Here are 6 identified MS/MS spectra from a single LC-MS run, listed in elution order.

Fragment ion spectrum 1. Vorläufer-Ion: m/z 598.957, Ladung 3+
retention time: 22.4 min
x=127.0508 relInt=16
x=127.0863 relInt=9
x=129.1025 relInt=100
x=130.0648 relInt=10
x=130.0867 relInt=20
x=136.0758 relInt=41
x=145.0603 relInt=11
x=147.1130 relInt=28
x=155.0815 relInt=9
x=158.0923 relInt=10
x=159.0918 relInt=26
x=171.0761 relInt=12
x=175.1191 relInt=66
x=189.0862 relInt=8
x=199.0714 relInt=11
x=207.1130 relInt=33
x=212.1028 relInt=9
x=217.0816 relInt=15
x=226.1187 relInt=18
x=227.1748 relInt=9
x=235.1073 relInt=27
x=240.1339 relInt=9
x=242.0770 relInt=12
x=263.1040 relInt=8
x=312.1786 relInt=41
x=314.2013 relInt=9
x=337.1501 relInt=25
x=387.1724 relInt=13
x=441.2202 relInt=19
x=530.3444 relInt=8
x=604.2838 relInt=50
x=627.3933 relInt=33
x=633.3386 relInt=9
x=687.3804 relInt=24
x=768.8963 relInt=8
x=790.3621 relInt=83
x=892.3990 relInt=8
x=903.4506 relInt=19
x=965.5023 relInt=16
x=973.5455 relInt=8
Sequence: [+43.0058]-TDFDKNKIWYEHR
Confidence in the match: very high, 99%
Elemental formula: C81H115N23O24
Neutral mass: 1793.849 Da
Stretches of unproven order: D2-K7
Peak labels: 175.1191 = y1; 312.1786 = y2; 441.2202 = y3; 604.2838 = y4; 790.3621 = y5; 903.4506 = y6; 145.0603 = b1; 158.0923 = y1-NH3; 387.1724 = y5-NH3^2+; 242.0770 = b2-H2O; 235.1073 = DF-CO internal; 263.1040 = DF internal; 136.0758 = imm. Y; 159.0918 = imm. W

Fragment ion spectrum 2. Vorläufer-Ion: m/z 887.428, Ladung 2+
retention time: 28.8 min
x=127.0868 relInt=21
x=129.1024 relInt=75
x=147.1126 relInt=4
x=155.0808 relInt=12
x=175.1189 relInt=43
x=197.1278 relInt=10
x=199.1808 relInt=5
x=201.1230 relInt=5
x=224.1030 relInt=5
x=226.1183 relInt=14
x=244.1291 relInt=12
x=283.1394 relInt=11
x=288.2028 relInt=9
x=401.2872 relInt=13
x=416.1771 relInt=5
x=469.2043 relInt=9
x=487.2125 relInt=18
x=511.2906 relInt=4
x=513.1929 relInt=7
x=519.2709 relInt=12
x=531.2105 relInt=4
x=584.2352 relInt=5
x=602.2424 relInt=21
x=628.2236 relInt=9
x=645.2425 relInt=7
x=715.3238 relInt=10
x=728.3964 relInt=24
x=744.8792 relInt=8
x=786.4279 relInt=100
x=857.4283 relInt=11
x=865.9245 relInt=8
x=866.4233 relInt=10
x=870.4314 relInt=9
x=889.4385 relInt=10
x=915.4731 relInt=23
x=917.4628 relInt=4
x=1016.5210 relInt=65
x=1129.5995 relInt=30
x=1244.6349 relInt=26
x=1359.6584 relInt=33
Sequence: [+43.0058]-AGDKDDITEPAVC[+57.0215]ALR
Confidence in the match: very high, 99%
Elemental formula: C72H120N22O28S
Neutral mass: 1772.841 Da
Stretches of unproven order: A1-K4, P10-V12, C13-A14
Peak labels: 175.1189 = y1; 288.2028 = y2; 519.2709 = y4; 786.4279 = y7; 915.4731 = y8; 1016.5210 = y9; 1129.5995 = y10; 1244.6349 = y11; 1359.6584 = y12; 645.2425 = b6; 513.1929 = b5-NH3; 628.2236 = b6-NH3; 244.1291 = DK internal; 416.1771 = GDKD internal

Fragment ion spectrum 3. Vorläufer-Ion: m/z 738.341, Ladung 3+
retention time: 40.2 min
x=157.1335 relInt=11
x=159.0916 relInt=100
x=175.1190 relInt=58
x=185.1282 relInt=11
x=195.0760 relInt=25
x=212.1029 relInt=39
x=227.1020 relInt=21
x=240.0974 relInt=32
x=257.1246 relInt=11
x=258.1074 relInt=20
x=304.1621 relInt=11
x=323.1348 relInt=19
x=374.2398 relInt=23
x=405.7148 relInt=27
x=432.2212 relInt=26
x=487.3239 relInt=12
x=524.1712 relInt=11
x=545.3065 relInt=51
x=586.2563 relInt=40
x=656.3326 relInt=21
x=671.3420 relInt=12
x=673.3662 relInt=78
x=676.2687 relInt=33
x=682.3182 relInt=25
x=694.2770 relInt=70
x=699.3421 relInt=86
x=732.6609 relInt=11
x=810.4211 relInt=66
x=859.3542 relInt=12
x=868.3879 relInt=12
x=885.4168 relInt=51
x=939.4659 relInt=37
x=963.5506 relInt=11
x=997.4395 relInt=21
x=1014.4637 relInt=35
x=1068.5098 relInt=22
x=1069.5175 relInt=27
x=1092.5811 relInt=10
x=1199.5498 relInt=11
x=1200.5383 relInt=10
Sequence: [+43.0058]-DREAALWEMEEHQLQER
Confidence in the match: very high, 99%
Elemental formula: C92H141N29O33S
Neutral mass: 2212.001 Da
Stretches of unproven order: D1-A5
Peak labels: 175.1190 = y1; 304.1621 = y2; 432.2212 = y3; 545.3065 = y4; 673.3662 = y5; 810.4211 = y6; 405.7148 = y6^2+; 939.4659 = y7; 1068.5098 = y8; 1199.5498 = y9; 586.2563 = b5; 699.3421 = b6; 885.4168 = b7; 1014.4637 = b8; 656.3326 = y5-NH3; 682.3182 = b6-NH3; 868.3879 = b7-NH3; 997.4395 = b8-NH3; 732.6609 = parent-NH3^3+; 157.1335 = AL-CO internal; 185.1282 = AL internal; 240.0974 = QE-H2O internal; 258.1074 = QE internal; 159.0916 = imm. W; 1069.5175 = y8 13C

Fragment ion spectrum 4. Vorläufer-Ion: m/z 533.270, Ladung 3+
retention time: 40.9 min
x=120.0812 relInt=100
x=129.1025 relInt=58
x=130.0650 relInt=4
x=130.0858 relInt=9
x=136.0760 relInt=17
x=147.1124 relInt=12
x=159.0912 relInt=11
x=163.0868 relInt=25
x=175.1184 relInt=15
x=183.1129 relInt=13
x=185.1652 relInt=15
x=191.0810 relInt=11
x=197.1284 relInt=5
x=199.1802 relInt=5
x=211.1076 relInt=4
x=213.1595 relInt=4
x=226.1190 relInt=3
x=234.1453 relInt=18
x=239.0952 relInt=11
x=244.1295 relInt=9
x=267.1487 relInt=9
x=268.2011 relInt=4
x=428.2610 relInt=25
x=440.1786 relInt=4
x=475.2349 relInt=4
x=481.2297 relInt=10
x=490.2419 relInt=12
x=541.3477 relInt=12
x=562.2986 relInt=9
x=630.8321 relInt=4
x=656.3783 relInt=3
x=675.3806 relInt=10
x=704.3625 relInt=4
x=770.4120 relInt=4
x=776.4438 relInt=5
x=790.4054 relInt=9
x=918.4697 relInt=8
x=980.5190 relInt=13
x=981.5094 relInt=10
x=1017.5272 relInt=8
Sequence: [+43.0058]-FFDKVQDLGRDSK
Confidence in the match: very high, 99%
Elemental formula: C70H108N20O23
Neutral mass: 1596.788 Da
Stretches of unproven order: D3-K4, G9-D11
Peak labels: 147.1124 = y1; 234.1453 = y2; 562.2986 = y5; 675.3806 = y6; 790.4054 = y7; 918.4697 = y8; 1017.5272 = y9; 630.8321 = y11^2+; 704.3625 = y12^2+; 191.0810 = b1; 129.1025 = y1-H2O; 130.0858 = y1-NH3; 163.0868 = a1; 244.1295 = DK internal; 120.0812 = imm. F

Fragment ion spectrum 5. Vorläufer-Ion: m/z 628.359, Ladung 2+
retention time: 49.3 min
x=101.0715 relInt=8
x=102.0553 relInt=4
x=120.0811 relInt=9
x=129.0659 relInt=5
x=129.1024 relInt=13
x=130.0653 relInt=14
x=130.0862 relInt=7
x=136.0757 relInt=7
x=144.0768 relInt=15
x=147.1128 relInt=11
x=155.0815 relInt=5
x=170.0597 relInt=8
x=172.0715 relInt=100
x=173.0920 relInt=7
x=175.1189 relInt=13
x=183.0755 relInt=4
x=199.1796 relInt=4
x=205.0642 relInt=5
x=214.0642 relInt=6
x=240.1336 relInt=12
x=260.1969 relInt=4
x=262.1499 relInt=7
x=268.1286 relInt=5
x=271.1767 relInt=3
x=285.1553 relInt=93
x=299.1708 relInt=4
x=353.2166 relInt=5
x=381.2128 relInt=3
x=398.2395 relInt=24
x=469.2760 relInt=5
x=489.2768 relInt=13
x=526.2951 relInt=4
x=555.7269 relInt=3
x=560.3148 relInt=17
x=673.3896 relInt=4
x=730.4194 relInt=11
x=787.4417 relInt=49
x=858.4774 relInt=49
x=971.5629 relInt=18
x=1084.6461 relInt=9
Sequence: [+43.0058]-QLLAGGIAGAVSR
Confidence in the match: very high, 99%
Elemental formula: C53H94N18O17
Neutral mass: 1254.703 Da
Stretches of unproven order: G6-I7, G9-V11
Peak labels: 175.1189 = y1; 262.1499 = y2; 489.2768 = y5; 560.3148 = y6; 730.4194 = y8; 787.4417 = y9; 858.4774 = y10; 971.5629 = y11; 1084.6461 = y12; 172.0715 = b1; 285.1553 = b2; 398.2395 = b3; 469.2760 = b4; 526.2951 = b5; 268.1286 = b2-NH3; 381.2128 = b3-NH3; 144.0768 = a1; 129.0659 = AG internal; 299.1708 = LAGG internal; 101.0715 = imm. Q

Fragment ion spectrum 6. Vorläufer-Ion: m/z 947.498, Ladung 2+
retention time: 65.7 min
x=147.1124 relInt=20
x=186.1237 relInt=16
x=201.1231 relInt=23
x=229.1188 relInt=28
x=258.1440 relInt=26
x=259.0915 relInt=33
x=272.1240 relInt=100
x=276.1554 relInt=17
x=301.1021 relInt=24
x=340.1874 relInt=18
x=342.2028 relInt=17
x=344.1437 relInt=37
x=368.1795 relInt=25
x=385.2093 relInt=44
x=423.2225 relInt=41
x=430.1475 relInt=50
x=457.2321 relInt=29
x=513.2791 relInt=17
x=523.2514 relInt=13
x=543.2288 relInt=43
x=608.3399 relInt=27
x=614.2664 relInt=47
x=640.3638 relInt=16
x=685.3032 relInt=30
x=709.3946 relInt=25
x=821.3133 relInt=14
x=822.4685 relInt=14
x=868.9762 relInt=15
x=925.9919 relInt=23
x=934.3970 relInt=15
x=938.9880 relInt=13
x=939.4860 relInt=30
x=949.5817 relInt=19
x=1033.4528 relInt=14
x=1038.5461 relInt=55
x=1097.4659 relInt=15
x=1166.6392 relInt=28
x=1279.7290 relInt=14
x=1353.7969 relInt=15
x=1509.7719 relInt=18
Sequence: [+43.0058]-DLLDDLKSELTGKFEK
Confidence in the match: very high, 99%
Elemental formula: C83H136N20O30
Neutral mass: 1892.981 Da
Stretches of unproven order: D1-L2, S8-E9, G12-K13
Peak labels: 147.1124 = y1; 276.1554 = y2; 423.2225 = y3; 608.3399 = y5; 709.3946 = y6; 822.4685 = y7; 1038.5461 = y9; 1166.6392 = y10; 1279.7290 = y11; 640.3638 = y11^2+; 1509.7719 = y13; 272.1240 = b2; 385.2093 = b3; 258.1440 = y2-H2O; 938.9880 = parent-NH3^2+; 186.1237 = GK internal; 201.1231 = LD-CO internal; 229.1188 = LD internal; 342.2028 = LLD internal; 344.1437 = LDD internal; 457.2321 = LLDD internal; 939.4860 = parent-NH3^2+ 13C

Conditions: The sample was prepared from Homo sapiens. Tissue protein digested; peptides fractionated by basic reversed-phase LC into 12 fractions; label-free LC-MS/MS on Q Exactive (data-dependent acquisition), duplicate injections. Experimental condition: material: lung tissue; clinical group: lung squamous cell carcinoma tumor; method: label-free LC-MS/MS, Q Exactive, basic reversed-phase fractionation; fraction: bRPLC fraction 03. The proteins had been digested by trypsin. Acquired with HCD fragmentation.